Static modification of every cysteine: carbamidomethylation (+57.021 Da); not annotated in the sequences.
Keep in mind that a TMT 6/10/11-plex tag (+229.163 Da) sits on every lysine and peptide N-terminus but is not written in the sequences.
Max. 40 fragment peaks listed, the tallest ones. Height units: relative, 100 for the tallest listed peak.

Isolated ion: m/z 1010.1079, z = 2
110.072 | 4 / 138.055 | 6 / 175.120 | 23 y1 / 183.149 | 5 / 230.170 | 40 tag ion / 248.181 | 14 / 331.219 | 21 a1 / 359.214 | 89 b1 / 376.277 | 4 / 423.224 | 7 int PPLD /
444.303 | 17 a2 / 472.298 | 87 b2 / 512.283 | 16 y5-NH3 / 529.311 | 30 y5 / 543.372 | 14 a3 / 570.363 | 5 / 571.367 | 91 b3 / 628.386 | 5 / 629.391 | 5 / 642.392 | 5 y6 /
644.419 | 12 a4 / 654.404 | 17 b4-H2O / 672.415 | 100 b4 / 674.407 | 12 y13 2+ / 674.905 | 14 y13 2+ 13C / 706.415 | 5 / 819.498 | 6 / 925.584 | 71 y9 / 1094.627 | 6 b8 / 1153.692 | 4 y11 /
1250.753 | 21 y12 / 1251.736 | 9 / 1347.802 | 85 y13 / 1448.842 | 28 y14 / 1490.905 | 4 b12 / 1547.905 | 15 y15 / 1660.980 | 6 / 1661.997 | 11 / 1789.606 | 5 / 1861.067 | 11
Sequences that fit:
#1 ELVTPPLDGIILPGVTR (confidence 0.99)
PTMs: only the fixed ones | Chemical formula: C90[13C]4H160N21[15N]O26 | Precursor mass error: +1.7 ppm | Bond coverage: 10 of 16 | Organism: Oreochromis niloticus | Residues whose order the peaks leave open: L7-D8, G9-I11, P13-T16

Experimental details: The sample was sourced from Oreochromis niloticus niloticus. Tissue lysis in urea/SDS, reduction, alkylation, trypsin digestion, TMT labelling, pooling, high-pH reversed-phase fractionation, then nanoLC C18 with Q Exactive MS/MS (m/z 350-1300). Recorded for this sample: fraction: 5. Enzymatic digestion was performed using trypsin. MS2 spectra: HCD, acquired on Q Exactive.